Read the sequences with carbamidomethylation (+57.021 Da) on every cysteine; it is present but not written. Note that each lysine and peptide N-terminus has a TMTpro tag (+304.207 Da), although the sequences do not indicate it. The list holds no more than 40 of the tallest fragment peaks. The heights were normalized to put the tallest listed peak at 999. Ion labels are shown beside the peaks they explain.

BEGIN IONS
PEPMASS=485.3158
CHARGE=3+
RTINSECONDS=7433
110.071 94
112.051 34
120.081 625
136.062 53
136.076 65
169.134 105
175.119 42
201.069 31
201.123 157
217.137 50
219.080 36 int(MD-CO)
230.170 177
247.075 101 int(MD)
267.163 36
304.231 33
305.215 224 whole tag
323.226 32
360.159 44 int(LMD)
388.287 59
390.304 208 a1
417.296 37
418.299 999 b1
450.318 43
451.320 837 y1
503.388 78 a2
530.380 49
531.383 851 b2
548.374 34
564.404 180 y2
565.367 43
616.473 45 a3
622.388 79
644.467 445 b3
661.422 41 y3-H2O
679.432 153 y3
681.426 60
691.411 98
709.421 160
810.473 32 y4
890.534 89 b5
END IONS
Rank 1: LILMDLK
Assignment confidence: confident, 99%
Lower-ranked matches: none
Mods: only the fixed ones | Bond coverage: 6 of 6 | Source protein: Protein misato homolog 1 (MSTO1, Q9BUK6) | Protein positions: 67-73 | Taxon: Homo sapiens | Precursor neutral mass: 1452.926 Da | Stretches of unproven order: none

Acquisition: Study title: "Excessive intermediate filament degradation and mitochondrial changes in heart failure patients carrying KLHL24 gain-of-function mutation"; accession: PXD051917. Species: Homo sapiens. Enzyme: trypsin. Instrument = Orbitrap Exploris 480; fragmentation = HCD.